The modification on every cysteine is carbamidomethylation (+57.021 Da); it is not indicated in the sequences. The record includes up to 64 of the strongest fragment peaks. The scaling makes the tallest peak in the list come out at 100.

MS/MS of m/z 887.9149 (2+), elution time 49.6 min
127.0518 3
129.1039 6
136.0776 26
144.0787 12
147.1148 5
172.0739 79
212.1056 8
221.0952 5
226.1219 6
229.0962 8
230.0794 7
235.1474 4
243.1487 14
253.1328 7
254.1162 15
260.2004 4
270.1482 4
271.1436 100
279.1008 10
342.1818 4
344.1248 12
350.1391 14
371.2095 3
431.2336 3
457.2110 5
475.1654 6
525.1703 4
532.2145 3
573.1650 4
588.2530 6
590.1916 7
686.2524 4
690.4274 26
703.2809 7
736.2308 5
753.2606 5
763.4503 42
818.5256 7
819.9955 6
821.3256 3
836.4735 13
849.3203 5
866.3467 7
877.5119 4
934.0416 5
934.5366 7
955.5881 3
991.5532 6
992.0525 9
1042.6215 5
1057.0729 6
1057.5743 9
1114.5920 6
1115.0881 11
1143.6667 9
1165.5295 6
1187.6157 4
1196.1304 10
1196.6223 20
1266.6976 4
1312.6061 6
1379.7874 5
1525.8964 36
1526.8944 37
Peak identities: 129.1039 -> y1-H2O | 136.0776 -> immonium Y | 147.1148 -> y1 | 221.0952 -> b2 | 350.1391 -> b3 | 371.2095 -> y3 | 1165.5295 -> y9 | 1312.6061 -> y10
Best match: YGEIFFEPEYEHSK (prob. 90%)
Formula: C84H111N17O26
Calculated monoisotopic mass: 1773.7886 Da
Mass error: +15.0 ppm
Share of listed intensity explained: 10%
Bond coverage: 6 of 13
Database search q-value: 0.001
Protein: Glycine--tRNA ligase alpha subunit (glyQ, A0AAW9JWU7)
Probable co-eluting peptide: NGVYDMDNNIPATITSHKPGYLIK/3 at m/z 887.79, with 172.0739 -> b2 | 260.2004 -> y2 | 271.1436 -> b3 | 690.4274 -> y6 | 818.5256 -> y7 | 955.5881 -> y8 | 1042.6215 -> y9 | 1143.6667 -> y10 | 1525.8964 -> y14

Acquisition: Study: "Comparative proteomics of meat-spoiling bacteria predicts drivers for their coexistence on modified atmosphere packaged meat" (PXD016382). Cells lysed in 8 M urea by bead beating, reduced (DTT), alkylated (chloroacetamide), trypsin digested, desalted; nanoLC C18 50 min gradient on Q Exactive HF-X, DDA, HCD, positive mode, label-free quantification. Sample conditions: material: bacterial cells; medium: meat simulation medium; time: exponential growth phase. enzyme=trypsin. Spectra were recorded on Q Exactive HF-X using HCD fragmentation.